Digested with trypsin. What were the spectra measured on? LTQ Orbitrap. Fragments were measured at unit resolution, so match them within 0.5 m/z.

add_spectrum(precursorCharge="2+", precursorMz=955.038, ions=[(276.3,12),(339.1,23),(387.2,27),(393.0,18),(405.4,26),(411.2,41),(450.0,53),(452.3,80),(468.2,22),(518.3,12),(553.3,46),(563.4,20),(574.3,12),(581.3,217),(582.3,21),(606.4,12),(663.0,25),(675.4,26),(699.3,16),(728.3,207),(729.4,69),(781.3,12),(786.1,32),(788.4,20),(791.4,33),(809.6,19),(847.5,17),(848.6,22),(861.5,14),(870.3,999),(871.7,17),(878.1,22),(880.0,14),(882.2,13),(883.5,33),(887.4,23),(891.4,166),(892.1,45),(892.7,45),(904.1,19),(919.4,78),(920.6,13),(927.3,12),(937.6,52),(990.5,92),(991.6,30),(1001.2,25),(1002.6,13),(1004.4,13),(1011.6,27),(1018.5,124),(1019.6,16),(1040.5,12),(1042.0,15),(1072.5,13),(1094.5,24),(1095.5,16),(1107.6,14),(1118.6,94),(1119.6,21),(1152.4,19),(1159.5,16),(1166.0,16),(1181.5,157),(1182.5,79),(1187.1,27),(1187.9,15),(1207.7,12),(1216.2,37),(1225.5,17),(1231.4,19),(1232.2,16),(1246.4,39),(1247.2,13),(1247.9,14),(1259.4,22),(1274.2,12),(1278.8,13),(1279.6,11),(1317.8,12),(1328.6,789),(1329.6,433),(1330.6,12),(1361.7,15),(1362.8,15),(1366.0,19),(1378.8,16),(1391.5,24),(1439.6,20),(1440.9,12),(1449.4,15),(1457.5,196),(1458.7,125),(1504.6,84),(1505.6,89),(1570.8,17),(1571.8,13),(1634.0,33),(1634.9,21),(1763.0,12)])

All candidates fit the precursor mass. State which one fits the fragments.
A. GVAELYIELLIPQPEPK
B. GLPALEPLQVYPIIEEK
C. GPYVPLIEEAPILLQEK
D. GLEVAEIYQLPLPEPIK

It's B: GLPALEPLQVYPIIEEK.

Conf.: confident, 99%
Ions assigned:
  339.1 b4
  452.3 b5
  553.3 a6
  563.4 b6-H2O
  581.3 b6
  582.3 b6 isotope
  728.3 y6
  786.1 y13++
  791.4 b8
  870.3 y15++
  891.4 y7
  919.4 b9
  920.6 b9 isotope
  990.5 y8
  991.6 y8 isotope
  1018.5 b10
  1019.6 b10 isotope
  1118.6 y9
  1119.6 y9 isotope
  1181.5 b11
  1182.5 b11 isotope
  1328.6 y11
  1329.6 y11 isotope
  1439.6 y12-H2O
  1457.5 y12
  1504.6 b14
  1505.6 b14 isotope
  1634.0 b15
  1634.9 b15 isotope